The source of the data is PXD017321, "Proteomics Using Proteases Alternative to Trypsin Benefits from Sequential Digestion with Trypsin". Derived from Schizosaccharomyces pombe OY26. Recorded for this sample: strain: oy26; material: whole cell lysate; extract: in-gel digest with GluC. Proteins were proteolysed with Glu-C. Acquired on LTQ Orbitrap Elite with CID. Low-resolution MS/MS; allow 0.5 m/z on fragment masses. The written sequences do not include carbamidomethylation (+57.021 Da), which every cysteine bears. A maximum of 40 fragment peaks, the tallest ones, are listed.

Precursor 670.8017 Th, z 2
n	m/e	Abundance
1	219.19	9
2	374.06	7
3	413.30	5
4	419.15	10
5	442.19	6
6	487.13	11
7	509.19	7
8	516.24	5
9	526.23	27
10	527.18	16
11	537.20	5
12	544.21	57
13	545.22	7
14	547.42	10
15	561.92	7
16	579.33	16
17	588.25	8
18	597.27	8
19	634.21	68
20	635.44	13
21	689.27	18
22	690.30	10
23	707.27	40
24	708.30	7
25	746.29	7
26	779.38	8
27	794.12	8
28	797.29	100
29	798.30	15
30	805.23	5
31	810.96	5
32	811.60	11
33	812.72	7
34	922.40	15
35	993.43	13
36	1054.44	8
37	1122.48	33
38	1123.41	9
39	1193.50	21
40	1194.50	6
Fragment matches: y2 +AE 219.19, y4 +AE 419.15, y6 +SQ 634.21, y7 +Y 797.29, y10 +SGI 1054.44, b4 374.06, b6 +GI 544.21, b7 +Y 707.27, b9 +SQ 922.40, b10 +A 993.43, b11 +E 1122.48, b12 +A 1193.50, y7-H2O 779.38, b6-H2O 526.23, b7-H2O 689.27, a6 516.24, b6 13C 545.22, b7 13C 708.30, y7 13C 798.30, b11 13C 1123.41, b12 13C 1194.50
Peptide: SQASGIYSQAEAE (confidence 99%)
Modifications: none | Calculated monoisotopic mass: 1339.5892 Da | Precursor error: -0.3 ppm | Bonds covered: 8 of 12 | From protein: V-type proton ATPase subunit G (vma10, O74174) | Protein positions: 61-73 | Species: Schizosaccharomyces pombe | Measured neutral mass: 1339.589 Da